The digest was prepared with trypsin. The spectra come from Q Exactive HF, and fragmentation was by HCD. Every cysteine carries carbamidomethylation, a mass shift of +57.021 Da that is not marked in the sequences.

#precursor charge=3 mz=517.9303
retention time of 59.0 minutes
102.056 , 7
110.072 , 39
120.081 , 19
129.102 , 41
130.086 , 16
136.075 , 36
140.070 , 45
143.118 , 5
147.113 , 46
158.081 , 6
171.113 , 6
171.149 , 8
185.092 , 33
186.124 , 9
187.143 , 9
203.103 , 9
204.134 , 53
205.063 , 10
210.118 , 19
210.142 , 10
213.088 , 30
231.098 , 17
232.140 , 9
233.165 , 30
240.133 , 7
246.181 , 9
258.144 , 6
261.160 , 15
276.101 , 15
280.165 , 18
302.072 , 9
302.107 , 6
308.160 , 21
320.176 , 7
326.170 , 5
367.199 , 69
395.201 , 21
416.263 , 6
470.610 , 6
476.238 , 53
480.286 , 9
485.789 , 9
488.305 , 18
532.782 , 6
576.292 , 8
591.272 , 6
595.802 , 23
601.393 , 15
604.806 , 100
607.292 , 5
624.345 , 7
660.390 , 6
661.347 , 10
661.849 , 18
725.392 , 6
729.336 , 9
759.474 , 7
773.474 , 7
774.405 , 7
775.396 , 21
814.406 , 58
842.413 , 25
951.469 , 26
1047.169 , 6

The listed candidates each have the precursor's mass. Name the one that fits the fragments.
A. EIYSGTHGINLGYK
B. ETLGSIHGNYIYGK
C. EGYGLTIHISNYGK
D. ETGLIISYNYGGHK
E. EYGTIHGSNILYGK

Candidate B.

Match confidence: firm
Fragment matches:
ion	m/z
a1	102.06
Imm-H	110.07
y1-H2O	129.10
y1-NH3	130.09
Imm-Y	136.08
internal LG-CO	143.12
y1	147.11
internal LG	171.11
y2-H2O	186.12
a2	203.10
y2	204.13
b2-H2O	213.09
b2	231.10
internal LGS-H2O	240.13
internal LGS	258.14
b3-H2O	326.17
y3	367.20
internal GSIH	395.20
y8++	476.24
y4	480.29
y9++	532.78
y10++	576.29
y11-H2O++	595.80
y11++	604.81
y12++	661.35
y7	814.41
y8	951.47